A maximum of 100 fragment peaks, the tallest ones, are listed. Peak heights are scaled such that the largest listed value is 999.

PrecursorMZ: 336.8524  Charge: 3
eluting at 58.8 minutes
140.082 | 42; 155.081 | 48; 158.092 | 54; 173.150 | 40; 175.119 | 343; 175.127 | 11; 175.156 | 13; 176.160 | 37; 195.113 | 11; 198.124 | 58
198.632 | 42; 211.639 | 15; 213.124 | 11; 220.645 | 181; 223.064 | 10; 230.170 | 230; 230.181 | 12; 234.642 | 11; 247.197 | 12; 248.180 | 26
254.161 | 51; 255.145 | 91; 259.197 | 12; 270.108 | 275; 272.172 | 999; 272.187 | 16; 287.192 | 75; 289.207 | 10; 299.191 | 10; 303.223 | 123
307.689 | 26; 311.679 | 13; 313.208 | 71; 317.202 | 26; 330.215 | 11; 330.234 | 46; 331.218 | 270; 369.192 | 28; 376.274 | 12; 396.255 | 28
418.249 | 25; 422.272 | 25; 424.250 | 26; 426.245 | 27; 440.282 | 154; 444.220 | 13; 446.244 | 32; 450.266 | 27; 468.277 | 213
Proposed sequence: (tmt)-THPGDPR
Estimated confidence: near certain, 99%
Also possible: nothing close
Formula: C40[13C]4H70N13[15N]O13; Error: +0.2 ppm; Intensity explained: 75%; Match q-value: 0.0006; Source protein: DNA polymerase delta subunit 4 (POLD4, Q9HCU8); Location: 90-96; Organism: Homo sapiens; Order taken from the database: none
Annotation:
- 155.081: int. PG
- 158.092: y1-NH3
- 175.119: y1
- 230.170: intact tag
- 234.642: b2^2
- 254.161: y2-H2O
- 255.145: y2-NH3
- 270.108: int. PGD
- 272.172: y2
- 303.223: a1
- 311.679: b4^2
- 331.218: b1
- 369.192: b5^2
- 440.282: a2
- 444.220: y4
- 450.266: b2-H2O
- 468.277: b2

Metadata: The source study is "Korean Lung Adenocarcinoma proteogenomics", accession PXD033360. Sample species: Homo sapiens. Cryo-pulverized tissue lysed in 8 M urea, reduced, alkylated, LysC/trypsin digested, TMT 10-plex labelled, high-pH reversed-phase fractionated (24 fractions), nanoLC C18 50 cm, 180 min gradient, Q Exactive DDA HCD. Conditions of this sample: material: lung tissue; clinical group: never-smoker lung adenocarcinoma without EGFR or ALK alteration; extract: tryptic peptides, high-pH reversed-phase fraction, global proteome; fraction: 17. The proteins were cleaved with trypsin. How were the spectra acquired? On Q Exactive, using HCD.